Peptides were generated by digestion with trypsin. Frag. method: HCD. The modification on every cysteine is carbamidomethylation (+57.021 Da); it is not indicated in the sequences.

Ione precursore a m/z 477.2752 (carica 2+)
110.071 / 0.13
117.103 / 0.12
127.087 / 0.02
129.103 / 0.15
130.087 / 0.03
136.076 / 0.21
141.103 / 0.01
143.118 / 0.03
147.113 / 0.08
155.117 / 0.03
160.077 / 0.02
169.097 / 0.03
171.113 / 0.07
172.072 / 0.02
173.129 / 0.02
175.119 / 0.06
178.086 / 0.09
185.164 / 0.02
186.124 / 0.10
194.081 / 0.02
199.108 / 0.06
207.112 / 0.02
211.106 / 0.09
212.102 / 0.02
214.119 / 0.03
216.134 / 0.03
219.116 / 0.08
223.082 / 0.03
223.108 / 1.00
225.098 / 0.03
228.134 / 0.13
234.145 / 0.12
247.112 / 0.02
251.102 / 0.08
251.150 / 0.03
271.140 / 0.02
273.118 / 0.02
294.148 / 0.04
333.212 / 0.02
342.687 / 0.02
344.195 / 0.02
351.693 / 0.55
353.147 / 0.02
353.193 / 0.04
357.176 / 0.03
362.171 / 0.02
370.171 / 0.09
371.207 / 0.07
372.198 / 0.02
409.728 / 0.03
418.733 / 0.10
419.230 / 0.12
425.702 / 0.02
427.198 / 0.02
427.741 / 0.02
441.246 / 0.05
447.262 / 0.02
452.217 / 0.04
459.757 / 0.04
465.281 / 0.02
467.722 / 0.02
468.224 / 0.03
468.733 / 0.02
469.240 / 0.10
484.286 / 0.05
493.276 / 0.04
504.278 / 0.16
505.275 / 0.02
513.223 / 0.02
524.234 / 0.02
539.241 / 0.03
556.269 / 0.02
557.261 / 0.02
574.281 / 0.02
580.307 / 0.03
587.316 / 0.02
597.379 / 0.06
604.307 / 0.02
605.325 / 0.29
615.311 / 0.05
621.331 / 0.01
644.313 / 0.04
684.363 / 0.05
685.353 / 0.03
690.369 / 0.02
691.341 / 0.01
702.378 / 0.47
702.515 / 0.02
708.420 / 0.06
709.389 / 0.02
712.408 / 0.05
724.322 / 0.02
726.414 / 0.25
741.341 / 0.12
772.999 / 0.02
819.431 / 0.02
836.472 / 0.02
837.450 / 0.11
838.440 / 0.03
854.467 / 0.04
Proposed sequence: VQELLHSK
Estimated probability: 99%
Modifications: none
Chemical formula: C42H72N12O13
Theoretical neutral mass: 952.5342 Da
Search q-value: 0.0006
Precursor neutral mass: 952.536 Da
Identified fragments: 147.113 = y1+, 234.145 = y2+, 371.207 = y3+, 484.286 = y4+, 597.379 = y5+, 726.414 = y6+, 854.467 = y7+, 427.741 = y7++, 228.134 = b2+, 357.176 = b3+, 129.103 = y1-H2O+, 130.087 = y1-NH3+, 216.134 = y2-H2O+, 353.193 = y3-H2O+, 709.389 = y6-NH3+, 836.472 = y7-H2O+, 837.450 = y7-NH3+, 418.733 = y7-H2O++, 419.230 = y7-NH3++, 211.106 = b2-NH3+, 493.276 = internal ELLH, 110.071 = imm(H)